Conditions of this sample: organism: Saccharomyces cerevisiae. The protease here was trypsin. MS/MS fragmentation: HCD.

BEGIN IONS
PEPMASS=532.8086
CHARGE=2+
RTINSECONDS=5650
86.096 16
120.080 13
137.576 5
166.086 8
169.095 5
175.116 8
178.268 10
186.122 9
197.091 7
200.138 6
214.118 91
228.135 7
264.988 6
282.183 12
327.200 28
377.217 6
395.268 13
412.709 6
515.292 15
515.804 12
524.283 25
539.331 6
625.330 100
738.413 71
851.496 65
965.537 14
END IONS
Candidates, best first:
1. VNLLTFTTR: very high, 99%
Modified residues: none | Molecular formula: C48H81N13O14 | Calculated mass: 1063.6026 Da | Error: +0.0 ppm | Bonds covered: 7 of 8 | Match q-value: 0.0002 | Measured neutral mass: 1063.603 Da
Fragment assignments:
ion	m/z
L/I immonium	86.096
F immonium	120.080
y1	175.116
a2	186.122
b2-NH3	197.091
internal-NL-CO	200.138
b2	214.118
internal-NL	228.135
b3	327.200
y3	377.217
y4	524.283
y5	625.330
y6	738.413
y7	851.496
y8	965.537